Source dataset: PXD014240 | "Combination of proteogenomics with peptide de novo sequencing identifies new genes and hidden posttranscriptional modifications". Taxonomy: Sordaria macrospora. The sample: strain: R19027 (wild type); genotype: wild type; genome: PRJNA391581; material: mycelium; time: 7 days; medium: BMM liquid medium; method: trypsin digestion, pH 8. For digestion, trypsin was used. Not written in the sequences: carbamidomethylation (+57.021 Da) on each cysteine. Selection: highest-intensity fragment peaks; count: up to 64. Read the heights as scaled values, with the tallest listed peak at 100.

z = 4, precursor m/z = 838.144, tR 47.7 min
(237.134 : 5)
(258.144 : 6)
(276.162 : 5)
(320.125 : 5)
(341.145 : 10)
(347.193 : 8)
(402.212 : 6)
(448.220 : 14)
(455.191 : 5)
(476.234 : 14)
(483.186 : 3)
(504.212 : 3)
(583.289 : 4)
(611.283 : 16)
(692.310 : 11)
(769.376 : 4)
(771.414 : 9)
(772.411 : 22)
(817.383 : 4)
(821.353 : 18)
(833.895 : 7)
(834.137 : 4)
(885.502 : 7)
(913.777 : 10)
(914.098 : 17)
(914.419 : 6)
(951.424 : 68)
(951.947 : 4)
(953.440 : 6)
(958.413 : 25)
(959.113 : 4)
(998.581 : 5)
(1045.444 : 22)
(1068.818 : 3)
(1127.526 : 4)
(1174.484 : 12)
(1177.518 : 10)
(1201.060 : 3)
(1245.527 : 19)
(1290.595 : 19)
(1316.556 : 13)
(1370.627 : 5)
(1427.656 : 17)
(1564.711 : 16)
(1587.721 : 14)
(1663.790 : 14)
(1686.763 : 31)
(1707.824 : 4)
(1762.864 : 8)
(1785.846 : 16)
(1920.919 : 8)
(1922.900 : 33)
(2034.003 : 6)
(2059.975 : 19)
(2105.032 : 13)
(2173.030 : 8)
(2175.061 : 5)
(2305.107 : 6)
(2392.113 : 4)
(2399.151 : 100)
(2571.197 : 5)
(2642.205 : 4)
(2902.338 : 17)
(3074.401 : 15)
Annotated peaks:
347.193,y3+ +AEK
476.234,y4+ +E
692.310,y6+ +TD
821.353,y7+ +E
958.413,y8+ +H
1045.444,y9+ +S
1174.484,y10+ +E
1245.527,y11+ +A
1316.556,y12+ +A
1587.721,y15+ +GTL
1686.763,y16+ +V
1785.846,y17+ +V
1922.900,y18+ +H
2059.975,y19+ +H
2173.030,y20+ +L
2399.151,y22+ +PE
2571.197,y24+ +GD
2642.205,y25+ +A
913.777,y26+++ +P
2902.338,y27+ +Y
448.220,b4+
611.283,b5+ +Y
951.424,b9+
1177.518,b11+ +PE
1290.595,b12+ +L
1427.656,b13+ +H
1564.711,b14+ +H
1663.790,b15+ +V
1762.864,b16+ +V
1920.919,b18+ +GT
2034.003,b19+ +L
2105.032,b20+ +A
2305.107,b22+ +AE
2392.113,b23+ +S
3074.401,b29+
258.144,y2-H2O+
953.440,y18-NH3++
951.947,b18-H2O++
583.289,a5+
833.895,precursor-NH3++++
237.134,internal HV
320.125,internal FGD
341.145,internal PAGD
455.191,internal SHET
483.186,internal FGDY
Plausible peptides:
1) KFGDYPAGDPELHHVVGTLAAESHETDEAEK [0.99]
Modifications: none
Cleavages seen: 22 of 30
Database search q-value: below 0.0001
Organism: Sordaria macrospora
Measured neutral mass: 3348.547 Da